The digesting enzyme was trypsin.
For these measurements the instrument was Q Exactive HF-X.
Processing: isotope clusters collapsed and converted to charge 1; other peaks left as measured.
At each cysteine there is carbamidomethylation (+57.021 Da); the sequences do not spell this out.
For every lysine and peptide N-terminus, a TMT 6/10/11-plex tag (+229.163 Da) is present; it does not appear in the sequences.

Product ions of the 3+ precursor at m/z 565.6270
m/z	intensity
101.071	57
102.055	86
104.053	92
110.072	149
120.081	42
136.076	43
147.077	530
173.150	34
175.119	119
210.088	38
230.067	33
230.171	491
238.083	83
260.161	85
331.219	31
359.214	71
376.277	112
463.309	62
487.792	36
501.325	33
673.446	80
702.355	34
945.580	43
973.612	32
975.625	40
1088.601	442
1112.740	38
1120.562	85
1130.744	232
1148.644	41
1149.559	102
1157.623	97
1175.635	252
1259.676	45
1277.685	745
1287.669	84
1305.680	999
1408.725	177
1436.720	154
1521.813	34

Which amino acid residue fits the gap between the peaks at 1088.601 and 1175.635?
It works out to 87.034, which fits serine (S) (residue mass 87.032).

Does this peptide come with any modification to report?
Modifications to report: none.

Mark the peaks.
147.08: y1 +Q | 260.16: y2 +L | 359.21: b1 +E | 1088.60: b5 | 1175.64: b6 +S | 1157.62: b6-H2O | 331.22: a1 | 101.07: immonium Q | 102.06: immonium E | 104.05: immonium M | 230.17: whole tag

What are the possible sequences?
EQEKDSEMLQ (99%)